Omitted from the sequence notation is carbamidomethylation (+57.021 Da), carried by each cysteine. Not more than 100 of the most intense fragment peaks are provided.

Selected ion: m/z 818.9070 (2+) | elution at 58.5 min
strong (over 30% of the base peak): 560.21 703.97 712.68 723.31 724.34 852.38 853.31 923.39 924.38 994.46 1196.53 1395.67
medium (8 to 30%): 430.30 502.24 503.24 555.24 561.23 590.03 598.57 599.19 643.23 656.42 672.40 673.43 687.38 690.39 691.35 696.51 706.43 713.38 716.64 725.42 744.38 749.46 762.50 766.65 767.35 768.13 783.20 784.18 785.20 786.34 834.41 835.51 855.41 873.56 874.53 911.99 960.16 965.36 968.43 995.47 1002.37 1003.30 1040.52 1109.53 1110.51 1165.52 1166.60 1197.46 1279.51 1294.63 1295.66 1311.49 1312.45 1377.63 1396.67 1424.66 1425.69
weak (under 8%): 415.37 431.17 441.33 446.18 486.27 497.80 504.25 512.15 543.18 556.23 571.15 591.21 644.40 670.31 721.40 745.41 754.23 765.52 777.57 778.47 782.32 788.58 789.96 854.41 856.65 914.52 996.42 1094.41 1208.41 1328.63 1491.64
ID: IVLDSDAAEYGGHQR[Label:13C(6)], confident
Formula: C63[13C]6H107N21O25
Calculated monoisotopic mass: 1635.7948 Da
Source protein: 1,4-alpha-glucan-branching enzyme (GBE1, Q04446)
Taxon: Homo sapiens
Neutral mass: 1635.799 Da
Order not shown by the fragments: Q14-R15
Peak annotations: b4 = 441.33 | y3 = 446.18 | y4-NH3 = 486.27 | y9^2 = 497.80 | y4 = 503.24 | y4 M+1 = 504.25 | y5-NH3 = 543.18 | y10^2 = 555.24 | y5 = 560.21 | y5 M+1 = 561.23 | b6 = 643.23 | y12^2 = 656.42 | y13-H2O^2 = 703.97 | y13^2 = 712.68 | y6 = 723.31 | y6 M+1 = 724.34 | y14^2 = 762.50 | b8-H2O = 767.35 | y7-H2O = 834.41 | y7 = 852.38 | y7 M+1 = 853.31 | b9 = 914.52 | y8 = 923.39 | y8 M+1 = 924.38 | y9 = 994.46 | y9 M+1 = 995.47 | y10 = 1109.53 | y10 M+1 = 1110.51 | y11 = 1196.53 | y11 M+1 = 1197.46 | y12 = 1311.49 | y12 M+1 = 1312.45 | b13 = 1328.63 | y13 = 1424.66 | y13 M+1 = 1425.69

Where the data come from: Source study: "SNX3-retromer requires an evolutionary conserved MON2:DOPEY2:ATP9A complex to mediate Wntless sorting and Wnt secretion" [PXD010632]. Material from Homo sapiens was analysed. Sample conditions: strain: RPE-1; material: cell lysate; extract: GFP nanotrap immunoprecipitation; silac channels: GFP (light), GFP-SNX3 (medium), GFP-SNX12 (heavy). Proteins were proteolysed with trypsin. The mass spectrometer used was LTQ Orbitrap Velos, with CID as the fragmentation method. MS2 resolution: low (0.5 m/z tolerance).